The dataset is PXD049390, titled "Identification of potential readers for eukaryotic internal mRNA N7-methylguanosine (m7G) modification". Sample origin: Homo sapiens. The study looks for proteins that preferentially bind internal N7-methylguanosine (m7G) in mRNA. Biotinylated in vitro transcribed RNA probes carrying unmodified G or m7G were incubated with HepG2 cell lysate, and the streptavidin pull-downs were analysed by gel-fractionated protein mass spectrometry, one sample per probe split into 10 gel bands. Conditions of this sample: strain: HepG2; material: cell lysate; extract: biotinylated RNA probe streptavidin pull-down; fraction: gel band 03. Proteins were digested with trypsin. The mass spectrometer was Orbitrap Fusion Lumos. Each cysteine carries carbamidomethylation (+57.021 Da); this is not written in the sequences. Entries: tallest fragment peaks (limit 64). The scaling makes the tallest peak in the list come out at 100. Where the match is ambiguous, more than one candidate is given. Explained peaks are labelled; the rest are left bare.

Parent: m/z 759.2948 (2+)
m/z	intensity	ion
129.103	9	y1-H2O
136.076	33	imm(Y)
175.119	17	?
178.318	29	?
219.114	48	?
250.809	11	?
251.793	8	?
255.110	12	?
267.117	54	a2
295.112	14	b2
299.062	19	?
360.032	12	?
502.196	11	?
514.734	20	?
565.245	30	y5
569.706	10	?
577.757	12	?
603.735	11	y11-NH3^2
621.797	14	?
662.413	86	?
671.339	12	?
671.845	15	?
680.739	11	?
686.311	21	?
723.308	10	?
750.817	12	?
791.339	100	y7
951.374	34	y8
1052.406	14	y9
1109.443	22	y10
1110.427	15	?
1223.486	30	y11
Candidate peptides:
1) YMNGTCPEGNSCK | 99%
Molecular formula: C59H92N18O23S3
Calculated monoisotopic mass: 1516.5745 Da
Mass error: +0.4 ppm
Matched intensity: 46%
Taxon: Homo sapiens
Observed mass: 1516.575 Da